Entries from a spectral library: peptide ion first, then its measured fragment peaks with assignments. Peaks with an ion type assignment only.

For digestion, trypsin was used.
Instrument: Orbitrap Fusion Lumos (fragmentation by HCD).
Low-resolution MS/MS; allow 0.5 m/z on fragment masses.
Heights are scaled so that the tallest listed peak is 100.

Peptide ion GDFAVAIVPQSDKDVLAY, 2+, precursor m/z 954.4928
320.11:26 <b3>
363.16:14 <a4>
391.15:37 <b4>
462.25:42 <a5>
490.20:29 <b5>
533.28:11 <a6>
561.27:70 <b6>
568.21:9 <y10^2>
646.39:18 <a7>
674.35:37 <b7>
675.38:9 <b7 iso1>
708.40:13 <y6>
722.55:9 <b14^2>
1135.60:100 <y10>
1136.63:34 <y10 iso1>
1234.64:27 <y11>
1235.68:15 <y11 iso1>
1443.85:12 <b14>
1542.75:12 <b15>
1543.89:13 <b15 iso1>
Estimated probability: 99%

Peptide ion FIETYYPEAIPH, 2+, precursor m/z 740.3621
156.10:16 <y1>
233.19:75 <a2>
235.10:28 <y2-H2O>
253.15:100 <y2>
261.16:39 <b2>
332.33:5 <y6^2>
366.27:6 <y3>
390.26:14 <b3>
437.29:4 <y4>
473.29:15 <b4-H2O>
491.35:8 <b4>
636.37:6 <b5-H2O>
654.35:4 <b5>
663.40:34 <y6>
664.39:13 <y6 iso1>
826.48:19 <y7>
827.41:6 <y7 iso1>
989.57:6 <y8>
1090.53:9 <y9>
1219.64:15 <y10>
1220.64:8 <y10 iso1>
Estimated probability: 99%

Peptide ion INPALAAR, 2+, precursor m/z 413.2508
157.12:6 <y1-H2O>
175.12:6 <y1>
200.23:5 <a2>
211.18:10 <b2-NH3>
228.15:12 <b2>
246.20:4 <y2>
299.88:42 <y6^2>
308.23:2 <b3-NH3>
317.27:11 <y3>
325.27:2 <b3>
396.26:4 <b4>
430.34:27 <y4>
431.27:6 <y4 iso1>
501.35:29 <y5>
502.28:8 <y5 iso1>
581.39:5 <y6-NH3>
582.36:2 <y6-NH3 iso1>
598.45:100 <y6>
599.38:38 <y6 iso1>
712.45:10 <y7>
713.44:4 <y7 iso1>
Estimated probability: 99%